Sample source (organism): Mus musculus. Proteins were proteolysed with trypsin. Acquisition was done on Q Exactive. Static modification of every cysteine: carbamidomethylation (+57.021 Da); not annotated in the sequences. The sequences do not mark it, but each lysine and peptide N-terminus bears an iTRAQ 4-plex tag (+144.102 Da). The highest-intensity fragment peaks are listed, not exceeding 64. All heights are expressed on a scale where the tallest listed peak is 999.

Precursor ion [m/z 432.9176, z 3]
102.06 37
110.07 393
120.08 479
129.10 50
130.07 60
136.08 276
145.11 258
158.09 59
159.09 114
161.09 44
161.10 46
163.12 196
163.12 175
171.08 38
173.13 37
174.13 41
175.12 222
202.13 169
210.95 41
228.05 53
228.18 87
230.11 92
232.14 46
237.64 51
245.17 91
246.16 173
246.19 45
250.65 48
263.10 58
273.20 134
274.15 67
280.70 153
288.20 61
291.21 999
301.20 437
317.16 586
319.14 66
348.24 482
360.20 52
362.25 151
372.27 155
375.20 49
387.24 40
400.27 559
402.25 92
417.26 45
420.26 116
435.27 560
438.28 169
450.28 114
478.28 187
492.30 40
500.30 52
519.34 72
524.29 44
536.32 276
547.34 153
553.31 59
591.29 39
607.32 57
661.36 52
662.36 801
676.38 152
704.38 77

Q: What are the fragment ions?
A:
291.21 → y1
348.24 → y2
435.27 → y3
536.32 → y4
202.13 → b1
301.20 → b2
400.27 → b3
547.34 → b4
662.36 → b5
417.26 → y3-H2O
174.13 → a1
273.20 → a2
372.27 → a3
519.34 → a4
263.10 → int. FD
120.08 → immonium F
145.11 → intact tag

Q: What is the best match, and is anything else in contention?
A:
* GVVFDVTSGK (high)